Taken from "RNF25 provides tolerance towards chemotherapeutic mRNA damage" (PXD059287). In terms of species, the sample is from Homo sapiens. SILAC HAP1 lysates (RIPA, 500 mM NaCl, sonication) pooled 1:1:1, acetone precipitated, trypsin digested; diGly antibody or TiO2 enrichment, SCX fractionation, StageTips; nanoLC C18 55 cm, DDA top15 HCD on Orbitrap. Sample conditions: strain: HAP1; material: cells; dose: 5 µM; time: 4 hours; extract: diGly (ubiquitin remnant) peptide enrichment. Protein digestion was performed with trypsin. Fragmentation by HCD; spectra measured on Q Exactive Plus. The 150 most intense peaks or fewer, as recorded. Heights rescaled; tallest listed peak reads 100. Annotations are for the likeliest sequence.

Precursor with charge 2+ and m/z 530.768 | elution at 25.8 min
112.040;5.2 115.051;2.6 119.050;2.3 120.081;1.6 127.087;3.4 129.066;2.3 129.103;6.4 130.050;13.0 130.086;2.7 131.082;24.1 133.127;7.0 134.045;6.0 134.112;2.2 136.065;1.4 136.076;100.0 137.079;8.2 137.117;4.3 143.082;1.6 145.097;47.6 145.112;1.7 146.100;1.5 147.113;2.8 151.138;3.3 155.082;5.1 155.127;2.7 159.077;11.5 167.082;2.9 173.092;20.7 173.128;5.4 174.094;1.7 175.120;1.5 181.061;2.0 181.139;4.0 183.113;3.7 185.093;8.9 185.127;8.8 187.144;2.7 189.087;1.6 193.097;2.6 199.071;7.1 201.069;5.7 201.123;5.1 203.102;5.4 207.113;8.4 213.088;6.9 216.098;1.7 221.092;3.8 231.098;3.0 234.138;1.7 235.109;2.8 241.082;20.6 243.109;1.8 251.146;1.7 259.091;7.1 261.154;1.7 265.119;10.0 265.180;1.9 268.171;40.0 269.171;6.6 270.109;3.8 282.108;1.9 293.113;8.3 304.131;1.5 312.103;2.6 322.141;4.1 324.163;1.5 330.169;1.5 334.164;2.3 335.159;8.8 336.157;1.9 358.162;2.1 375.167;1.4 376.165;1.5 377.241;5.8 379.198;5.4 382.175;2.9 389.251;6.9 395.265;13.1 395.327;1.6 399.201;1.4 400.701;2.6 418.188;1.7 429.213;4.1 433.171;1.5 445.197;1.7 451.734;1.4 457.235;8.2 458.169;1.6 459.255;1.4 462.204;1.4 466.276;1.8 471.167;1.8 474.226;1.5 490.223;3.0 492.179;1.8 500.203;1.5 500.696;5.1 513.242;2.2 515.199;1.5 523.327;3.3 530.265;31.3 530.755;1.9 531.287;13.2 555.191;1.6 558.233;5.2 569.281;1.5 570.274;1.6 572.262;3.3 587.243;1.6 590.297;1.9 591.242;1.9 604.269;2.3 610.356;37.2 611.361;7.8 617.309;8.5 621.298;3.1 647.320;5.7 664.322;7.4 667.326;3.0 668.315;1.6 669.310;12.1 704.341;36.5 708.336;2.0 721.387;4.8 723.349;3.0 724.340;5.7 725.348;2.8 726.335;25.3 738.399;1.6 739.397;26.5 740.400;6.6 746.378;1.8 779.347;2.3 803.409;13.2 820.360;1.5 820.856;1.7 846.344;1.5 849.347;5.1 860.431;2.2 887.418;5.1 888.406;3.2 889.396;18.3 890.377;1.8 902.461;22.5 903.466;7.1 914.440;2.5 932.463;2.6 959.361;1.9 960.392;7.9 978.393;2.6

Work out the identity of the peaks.
- y1 +R[Label:13C(6)15N(4)], 185.127
- y3 +PI, 395.265
- y4 +Q, 523.327
- y5 +S, 610.356
- y6 +E, 739.397
- y7 +Y, 902.461
- y7++, 451.734
- b2 +SA, 159.077
- b3 +Y, 322.141
- y6-H2O, 721.387
- b3-H2O, 304.131
- b4-H2O, 433.171
- a2, 131.082
- Y immonium, 136.076
- Y immonium 13C, 137.079
- y5 13C, 611.361
- y6 13C, 740.400
- y7 13C, 903.466

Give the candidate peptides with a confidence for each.
SAYESQPIR[Label:13C(6)15N(4)]
Assignment confidence: 99%

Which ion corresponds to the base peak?
m/z 136.076 represents Y immonium, namely the immonium ion of tyrosine.

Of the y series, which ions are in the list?
y1, y3, y4, y5, y6 and y7.

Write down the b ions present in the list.
b2 and b3.